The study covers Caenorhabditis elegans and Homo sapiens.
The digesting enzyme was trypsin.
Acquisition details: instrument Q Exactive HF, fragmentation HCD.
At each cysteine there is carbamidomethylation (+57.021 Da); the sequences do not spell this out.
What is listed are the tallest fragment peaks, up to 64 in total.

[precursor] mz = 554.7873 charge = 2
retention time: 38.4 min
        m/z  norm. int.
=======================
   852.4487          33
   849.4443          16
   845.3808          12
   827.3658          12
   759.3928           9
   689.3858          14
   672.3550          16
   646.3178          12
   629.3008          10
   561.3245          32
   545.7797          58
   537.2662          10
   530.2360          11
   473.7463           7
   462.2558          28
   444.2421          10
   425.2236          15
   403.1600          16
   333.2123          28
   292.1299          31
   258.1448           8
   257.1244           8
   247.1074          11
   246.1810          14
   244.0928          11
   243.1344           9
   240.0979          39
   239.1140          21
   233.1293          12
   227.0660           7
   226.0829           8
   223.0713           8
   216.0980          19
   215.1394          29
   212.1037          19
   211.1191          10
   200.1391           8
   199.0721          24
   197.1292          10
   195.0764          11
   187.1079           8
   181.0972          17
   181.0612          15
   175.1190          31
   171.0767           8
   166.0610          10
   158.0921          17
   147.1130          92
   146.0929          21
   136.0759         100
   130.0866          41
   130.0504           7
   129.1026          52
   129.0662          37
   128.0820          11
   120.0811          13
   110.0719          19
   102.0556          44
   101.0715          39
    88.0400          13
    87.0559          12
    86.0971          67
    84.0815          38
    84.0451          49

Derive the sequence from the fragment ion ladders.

For the precursor at m/z 554.7873 in charge state 2+, the neutral mass is 1107.560 Da.

Reading the y ions from the C-terminus, with water plus a proton (19.018) as the start:
y1 147.1130: +128.0952 = K
y2 246.1810: +99.0680 = V
y3 333.2123: +87.0313 = S
y4 462.2558: +129.0435 = E
y5 561.3245: +99.0687 = V
y6 689.3858: +128.0613 = Q
y7 852.4487: +163.0629 = Y
From the last y ion to the intact peptide (MH+): 256.12 = a gap consistent with Q + Q

Partial sequence: <256.12>YQVESVK.

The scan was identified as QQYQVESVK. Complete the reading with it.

256.12 Da is QQ, whose residues add up to 256.117.
Total: 1107.556 Da calculated, 1107.560 Da from the precursor.

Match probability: 99%
Peak annotations:
mz,ion
147.1130,y1+
246.1810,y2+
333.2123,y3+
462.2558,y4+
561.3245,y5+
689.3858,y6+
852.4487,y7+
257.1244,b2+
129.1026,y1-H2O+
130.0866,y1-NH3+
444.2421,y4-H2O+
672.3550,y6-NH3+
239.1140,b2-H2O+
240.0979,b2-NH3+
403.1600,b3-NH3+
530.2360,b4-H2O+
629.3008,b5-H2O+
845.3808,b7-H2O+
101.0715,a1+
545.7797,p-H2O++
187.1079,int SV
292.1299,int QY
84.0451,imm E-H2O
84.0815,imm K-NH3
102.0556,imm E
136.0759,imm Y